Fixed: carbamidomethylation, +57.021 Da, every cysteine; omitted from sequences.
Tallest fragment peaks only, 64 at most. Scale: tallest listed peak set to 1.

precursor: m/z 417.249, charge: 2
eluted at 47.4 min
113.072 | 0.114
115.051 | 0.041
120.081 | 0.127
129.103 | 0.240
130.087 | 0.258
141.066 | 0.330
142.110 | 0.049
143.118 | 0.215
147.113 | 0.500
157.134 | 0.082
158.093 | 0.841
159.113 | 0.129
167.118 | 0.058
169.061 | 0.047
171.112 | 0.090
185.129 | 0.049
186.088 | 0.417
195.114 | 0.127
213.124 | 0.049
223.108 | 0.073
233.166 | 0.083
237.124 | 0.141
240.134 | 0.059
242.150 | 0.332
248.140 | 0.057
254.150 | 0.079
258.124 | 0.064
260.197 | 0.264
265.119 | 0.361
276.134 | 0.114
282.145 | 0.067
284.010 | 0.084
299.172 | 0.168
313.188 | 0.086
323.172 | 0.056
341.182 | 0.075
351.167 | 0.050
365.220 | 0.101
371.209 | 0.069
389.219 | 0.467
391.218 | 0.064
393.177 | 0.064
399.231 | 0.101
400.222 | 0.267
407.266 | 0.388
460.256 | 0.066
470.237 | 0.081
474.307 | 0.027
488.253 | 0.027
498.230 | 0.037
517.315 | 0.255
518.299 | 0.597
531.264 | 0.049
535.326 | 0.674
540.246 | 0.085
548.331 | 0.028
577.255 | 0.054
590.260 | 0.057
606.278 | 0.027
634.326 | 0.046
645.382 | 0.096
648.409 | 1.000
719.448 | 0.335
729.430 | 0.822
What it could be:
1. NALQFIK, very high, 99%
Modifications: none
Theoretical neutral mass: 832.4807 Da
Backbone bonds with an ion: 6 of 6
Protein: Phosphorylase b kinase regulatory subunit beta (PHKB, Q93100)
Measured neutral mass: 832.483 Da
Peak identities:
113.072 | 0.114 unknown
115.051 | 0.041 unknown
120.081 | 0.127 immonium F
129.103 | 0.240 y(1)-H2O
130.087 | 0.258 y(1)-NH3
141.066 | 0.330 unknown
142.110 | 0.049 unknown
143.118 | 0.215 unknown
147.113 | 0.500 y(1)
157.134 | 0.082 internal AL-CO
158.093 | 0.841 a(2)
159.113 | 0.129 unknown
167.118 | 0.058 unknown
169.061 | 0.047 b(2)-NH3
171.112 | 0.090 unknown
185.129 | 0.049 internal AL
186.088 | 0.417 b(2)
195.114 | 0.127 unknown
213.124 | 0.049 unknown
223.108 | 0.073 unknown
233.166 | 0.083 unknown
237.124 | 0.141 unknown
240.134 | 0.059 unknown
242.150 | 0.332 internal LQ
248.140 | 0.057 internal QF-CO
254.150 | 0.079 unknown
258.124 | 0.064 unknown
260.197 | 0.264 y(2)
265.119 | 0.361 unknown
276.134 | 0.114 internal QF
282.145 | 0.067 b(3)-NH3
284.010 | 0.084 unknown
299.172 | 0.168 b(3)
313.188 | 0.086 internal ALQ
323.172 | 0.056 unknown
341.182 | 0.075 unknown
351.167 | 0.050 unknown
365.220 | 0.101 unknown
371.209 | 0.069 unknown
389.219 | 0.467 internal LQF
391.218 | 0.064 unknown
393.177 | 0.064 unknown
399.231 | 0.101 unknown
400.222 | 0.267 unknown
407.266 | 0.388 y(3)
460.256 | 0.066 internal ALQF
470.237 | 0.081 unknown
474.307 | 0.027 unknown
488.253 | 0.027 unknown
498.230 | 0.037 unknown
517.315 | 0.255 y(4)-H2O
518.299 | 0.597 y(4)-NH3
531.264 | 0.049 unknown
535.326 | 0.674 y(4)
540.246 | 0.085 unknown
548.331 | 0.028 unknown
577.255 | 0.054 unknown
590.260 | 0.057 unknown
606.278 | 0.027 unknown
634.326 | 0.046 unknown
645.382 | 0.096 unknown
648.409 | 1.000 y(5)
719.448 | 0.335 y(6)
729.430 | 0.822 unknown

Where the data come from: In terms of species, the sample is from Homo sapiens. Protease used: trypsin. MS2 fragmentation method: HCD.